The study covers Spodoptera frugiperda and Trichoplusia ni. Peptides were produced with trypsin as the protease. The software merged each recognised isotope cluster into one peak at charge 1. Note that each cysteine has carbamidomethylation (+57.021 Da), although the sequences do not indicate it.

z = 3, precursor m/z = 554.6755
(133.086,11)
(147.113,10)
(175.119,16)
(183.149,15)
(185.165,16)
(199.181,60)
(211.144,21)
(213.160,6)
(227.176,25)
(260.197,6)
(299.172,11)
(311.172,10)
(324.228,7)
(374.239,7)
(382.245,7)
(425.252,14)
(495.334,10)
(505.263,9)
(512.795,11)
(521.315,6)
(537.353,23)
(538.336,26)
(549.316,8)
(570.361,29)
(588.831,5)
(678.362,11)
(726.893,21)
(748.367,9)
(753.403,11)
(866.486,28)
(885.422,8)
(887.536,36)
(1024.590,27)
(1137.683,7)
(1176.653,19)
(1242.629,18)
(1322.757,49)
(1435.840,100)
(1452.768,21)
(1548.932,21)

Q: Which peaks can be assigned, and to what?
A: y13 1435.840 | a2 199.181 | y12 1322.757 | y8 887.536 | y5 570.361 | y9 1024.590 | b2 227.176 | y14 1548.932 | int LP 211.144 | int LP-28 183.149 | int IGQ 299.172 | y9(2+) 512.795 | int PVN 311.172 | y1 147.113 | y10 1137.683 | y3 374.239 | y2 260.197

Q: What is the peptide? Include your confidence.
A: LLIGQLHGFLPVNIK (confidence 99%)

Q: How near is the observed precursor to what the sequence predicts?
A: With a calculated m/z of 554.6749, the error comes to +1.1 ppm.

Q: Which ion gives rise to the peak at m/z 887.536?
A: Peak m/z 887.536 -> y8: the last 8 residues (GFLPVNIK), charge 1+.